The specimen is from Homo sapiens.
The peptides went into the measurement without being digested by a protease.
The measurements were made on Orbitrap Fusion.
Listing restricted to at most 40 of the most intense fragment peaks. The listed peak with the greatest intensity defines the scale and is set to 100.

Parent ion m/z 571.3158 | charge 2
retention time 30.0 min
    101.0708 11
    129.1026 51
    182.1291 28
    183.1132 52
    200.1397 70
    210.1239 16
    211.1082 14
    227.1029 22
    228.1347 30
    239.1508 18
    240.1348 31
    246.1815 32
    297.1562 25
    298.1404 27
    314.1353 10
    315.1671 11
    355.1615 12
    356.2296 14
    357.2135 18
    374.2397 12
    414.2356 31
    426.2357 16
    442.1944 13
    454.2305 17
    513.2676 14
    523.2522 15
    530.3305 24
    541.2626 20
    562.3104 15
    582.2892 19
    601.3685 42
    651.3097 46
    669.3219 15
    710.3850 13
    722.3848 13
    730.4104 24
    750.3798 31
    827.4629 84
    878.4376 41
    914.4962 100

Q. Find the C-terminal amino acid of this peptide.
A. That is valine (V).

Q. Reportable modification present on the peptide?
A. No.

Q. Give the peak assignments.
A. 914.4962: y_9; 827.4629: y_8; 200.1397: a_2; 651.3097: b_7-H2O; 601.3685: y_6; 878.4376: b_9-H2O; 246.1815: y_2; 750.3798: b_8-H2O; 414.2356: y_8²⁺; 228.1347: b_2; 298.1404: b_3-NH3; 297.1562: b_3-H2O; 530.3305: y_5; 730.4104: y_7; 227.1029: internal PE; 541.2626: b_5; 582.2892: internal PEAGVQ; 357.2135: y_3-NH3; 454.2305: internal PEAGV; 210.1239: b_2-H2O; 562.3104: precursor-H2O²⁺; 669.3219: b_7; 523.2522: b_5-H2O; 211.1082: b_2-NH3; 356.2296: y_3-H2O; 513.2676: a_5; 374.2397: y_3; 355.1615: internal PEAG; 101.0708: a_1; 315.1671: b_3; 314.1353: internal SPE

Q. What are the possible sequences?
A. QVSPEAGVQKV
Confidence: confident
Not ruled out: none found